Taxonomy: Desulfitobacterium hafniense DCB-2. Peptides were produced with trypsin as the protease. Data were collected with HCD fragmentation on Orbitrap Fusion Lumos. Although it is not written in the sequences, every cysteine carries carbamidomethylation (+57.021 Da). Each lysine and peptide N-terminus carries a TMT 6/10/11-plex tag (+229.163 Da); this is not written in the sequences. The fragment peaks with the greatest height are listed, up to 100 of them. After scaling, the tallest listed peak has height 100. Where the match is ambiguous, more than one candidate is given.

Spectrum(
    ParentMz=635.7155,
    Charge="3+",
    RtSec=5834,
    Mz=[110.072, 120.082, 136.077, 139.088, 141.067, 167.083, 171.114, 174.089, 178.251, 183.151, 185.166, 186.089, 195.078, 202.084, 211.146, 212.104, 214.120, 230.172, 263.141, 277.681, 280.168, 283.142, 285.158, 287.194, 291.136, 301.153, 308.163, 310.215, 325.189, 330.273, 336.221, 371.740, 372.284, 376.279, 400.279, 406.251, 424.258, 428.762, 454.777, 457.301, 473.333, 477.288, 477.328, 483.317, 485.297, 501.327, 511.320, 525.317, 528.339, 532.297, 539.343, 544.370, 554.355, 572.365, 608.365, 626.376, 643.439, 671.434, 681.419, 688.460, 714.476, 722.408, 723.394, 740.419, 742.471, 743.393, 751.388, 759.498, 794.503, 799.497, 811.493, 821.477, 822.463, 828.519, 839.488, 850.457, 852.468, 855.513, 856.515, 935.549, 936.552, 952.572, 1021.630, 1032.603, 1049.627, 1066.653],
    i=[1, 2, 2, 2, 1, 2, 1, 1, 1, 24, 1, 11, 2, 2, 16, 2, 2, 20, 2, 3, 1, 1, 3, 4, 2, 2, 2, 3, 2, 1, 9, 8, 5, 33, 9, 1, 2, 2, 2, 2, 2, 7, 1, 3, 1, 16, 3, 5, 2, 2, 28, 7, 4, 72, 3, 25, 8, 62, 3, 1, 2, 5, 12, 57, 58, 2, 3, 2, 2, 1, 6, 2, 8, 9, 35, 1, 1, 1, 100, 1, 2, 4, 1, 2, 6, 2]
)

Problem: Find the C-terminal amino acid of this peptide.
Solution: Lysine (K).

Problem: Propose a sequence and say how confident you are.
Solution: GITAVANPLVNSYK
Certainty: 99%

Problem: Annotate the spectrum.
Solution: 376.28 = y1, 539.34 = y2, 626.38 = y3, 740.42 = y4, 839.49 = y5, 952.57 = y6, 1049.63 = y7, 525.32 = y7^2, 287.19 = b1, 400.28 = b2, 501.33 = b3, 572.37 = b4, 671.43 = b5, 742.47 = b6, 856.52 = b7, 1066.65 = b9, 608.37 = y3-H2O, 722.41 = y4-H2O, 723.39 = y4-NH3, 821.48 = y5-H2O, 822.46 = y5-NH3, 1032.60 = y7-NH3, 483.32 = b3-H2O, 554.36 = b4-H2O, 372.28 = a2, 473.33 = a3, 544.37 = a4, 643.44 = a5, 714.48 = a6, 828.52 = a7, 171.11 = internal AV, 174.09 = internal NS-CO, 183.15 = internal PL-CO, 186.09 = internal AN, 202.08 = internal NS, 211.15 = internal PL, 212.10 = internal NP, 214.12 = internal VN, 283.14 = internal ANP, 285.16 = internal VAN, 301.15 = internal VNS, 310.22 = internal PLV, 325.19 = internal NPL, 424.26 = internal NPLV, 136.08 = imm Y, 230.17 = tag ion
Likely interfering peptide: TSNPNIIHYFIK (3+), giving 532.30 = b3, 743.39 = b5, 799.50 = y4, 936.55 = y5